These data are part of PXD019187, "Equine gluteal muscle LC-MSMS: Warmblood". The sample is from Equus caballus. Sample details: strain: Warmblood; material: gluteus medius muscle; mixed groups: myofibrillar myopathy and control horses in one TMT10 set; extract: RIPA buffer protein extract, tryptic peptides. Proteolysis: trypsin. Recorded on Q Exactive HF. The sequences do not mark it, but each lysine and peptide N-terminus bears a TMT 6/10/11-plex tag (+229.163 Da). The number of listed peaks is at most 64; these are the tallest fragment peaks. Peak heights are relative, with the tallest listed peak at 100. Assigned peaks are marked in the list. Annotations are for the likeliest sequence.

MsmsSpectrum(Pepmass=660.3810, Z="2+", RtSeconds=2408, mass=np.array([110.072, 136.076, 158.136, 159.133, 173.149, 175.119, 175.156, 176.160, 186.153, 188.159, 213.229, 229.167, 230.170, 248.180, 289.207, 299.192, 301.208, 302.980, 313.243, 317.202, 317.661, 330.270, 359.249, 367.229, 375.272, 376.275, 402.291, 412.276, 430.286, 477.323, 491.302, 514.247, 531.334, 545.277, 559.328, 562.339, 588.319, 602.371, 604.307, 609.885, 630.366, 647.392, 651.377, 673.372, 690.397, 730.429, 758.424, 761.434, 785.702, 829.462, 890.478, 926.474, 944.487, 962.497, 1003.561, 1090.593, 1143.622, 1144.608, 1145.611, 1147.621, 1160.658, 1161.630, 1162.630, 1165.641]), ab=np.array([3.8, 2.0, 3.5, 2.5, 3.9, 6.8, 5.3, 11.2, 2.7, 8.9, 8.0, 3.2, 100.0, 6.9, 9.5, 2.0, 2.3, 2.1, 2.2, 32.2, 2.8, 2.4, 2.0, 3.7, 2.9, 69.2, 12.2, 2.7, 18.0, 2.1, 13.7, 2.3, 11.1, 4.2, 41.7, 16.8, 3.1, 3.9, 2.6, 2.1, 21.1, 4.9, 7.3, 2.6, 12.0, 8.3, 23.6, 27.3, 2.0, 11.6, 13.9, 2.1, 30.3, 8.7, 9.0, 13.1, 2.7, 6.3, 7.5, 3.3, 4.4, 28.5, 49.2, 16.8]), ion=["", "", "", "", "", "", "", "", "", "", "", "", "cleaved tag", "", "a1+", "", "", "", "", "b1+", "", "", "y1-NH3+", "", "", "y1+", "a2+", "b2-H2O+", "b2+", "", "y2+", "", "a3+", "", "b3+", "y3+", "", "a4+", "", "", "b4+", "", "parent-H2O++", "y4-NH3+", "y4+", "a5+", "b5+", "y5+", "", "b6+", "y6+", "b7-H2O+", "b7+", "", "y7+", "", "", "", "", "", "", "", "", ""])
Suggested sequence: SLEAQADK [high, 99%]
PTMs: only the fixed ones; Monoisotopic mass: 1318.7498 Da; Precursor mass error: -1.8 ppm; Matched intensity: 67%; Backbone bonds with an ion: 7 of 7; Taxon: Equus caballus; Residues the ladder does not order: none